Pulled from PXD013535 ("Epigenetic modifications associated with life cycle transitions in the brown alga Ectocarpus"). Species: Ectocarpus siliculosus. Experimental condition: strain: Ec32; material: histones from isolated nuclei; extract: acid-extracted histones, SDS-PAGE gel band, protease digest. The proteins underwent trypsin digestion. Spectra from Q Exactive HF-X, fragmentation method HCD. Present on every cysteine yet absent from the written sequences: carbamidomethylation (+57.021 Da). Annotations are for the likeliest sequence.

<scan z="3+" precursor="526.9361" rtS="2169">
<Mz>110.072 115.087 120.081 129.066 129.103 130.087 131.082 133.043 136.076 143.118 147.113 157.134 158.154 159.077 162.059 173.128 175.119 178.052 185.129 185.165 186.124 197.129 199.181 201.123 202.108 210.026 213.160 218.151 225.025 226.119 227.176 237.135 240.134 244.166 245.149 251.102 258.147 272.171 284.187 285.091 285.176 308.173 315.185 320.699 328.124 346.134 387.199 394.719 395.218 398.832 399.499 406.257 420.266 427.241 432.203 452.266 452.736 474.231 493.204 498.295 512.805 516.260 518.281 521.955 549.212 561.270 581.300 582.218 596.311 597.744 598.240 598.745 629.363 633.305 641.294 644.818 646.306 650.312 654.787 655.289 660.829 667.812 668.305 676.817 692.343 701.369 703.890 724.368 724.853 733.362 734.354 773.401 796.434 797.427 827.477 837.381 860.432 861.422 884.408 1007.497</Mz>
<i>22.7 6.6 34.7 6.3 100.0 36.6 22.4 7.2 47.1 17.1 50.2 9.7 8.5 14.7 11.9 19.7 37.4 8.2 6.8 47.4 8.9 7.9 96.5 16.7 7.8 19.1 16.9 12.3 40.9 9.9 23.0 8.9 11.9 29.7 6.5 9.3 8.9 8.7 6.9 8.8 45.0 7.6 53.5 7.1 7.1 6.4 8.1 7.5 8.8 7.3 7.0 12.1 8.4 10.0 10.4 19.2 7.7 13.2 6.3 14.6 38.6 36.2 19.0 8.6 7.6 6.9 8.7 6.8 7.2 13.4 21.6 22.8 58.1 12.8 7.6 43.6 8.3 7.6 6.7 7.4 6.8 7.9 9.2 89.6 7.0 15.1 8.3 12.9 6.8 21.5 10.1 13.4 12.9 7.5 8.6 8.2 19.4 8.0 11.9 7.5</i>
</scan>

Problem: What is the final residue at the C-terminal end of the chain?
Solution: Arginine (R)

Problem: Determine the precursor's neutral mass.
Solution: 1577.786 Da [(m/z − 1.00728) × 3].

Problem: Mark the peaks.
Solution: {"175.12": "y1 +R", "272.17": "y2 +P", "516.26": "y4 +PM(+15.99)", "773.40": "y6 +KE", "387.20": "y6++", "860.43": "y7 +S", "1007.50": "y8 +F", "561.27": "y9++ +N", "633.31": "y11++ +GS", "676.82": "y12++ +S", "733.36": "y13++ +L", "227.18": "b2 +LL", "796.43": "y7-CH4SO", "644.82": "y12-CH4SO++", "667.81": "y12-H2O++", "668.31": "y12-NH3++", "724.85": "y13-NH3++", "701.37": "b7-H2O", "199.18": "a2", "240.13": "int(LSG-H2O)", "258.15": "int(LSG)", "346.13": "int(SGSN)", "120.08": "F immonium"}

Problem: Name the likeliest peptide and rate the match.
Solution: LLSGSNFSKEPM(+15.99)PR
Estimated confidence: 99%
Alternative assignments: none found

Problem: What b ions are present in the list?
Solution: b2.

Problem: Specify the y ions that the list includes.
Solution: y1, y2, y4, y6, y7, y8, y9, y11, y12 and y13.

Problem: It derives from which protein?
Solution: tRNA-binding domain-containing protein (Esi_0092_0047, D7G8W1), residues 112 to 125.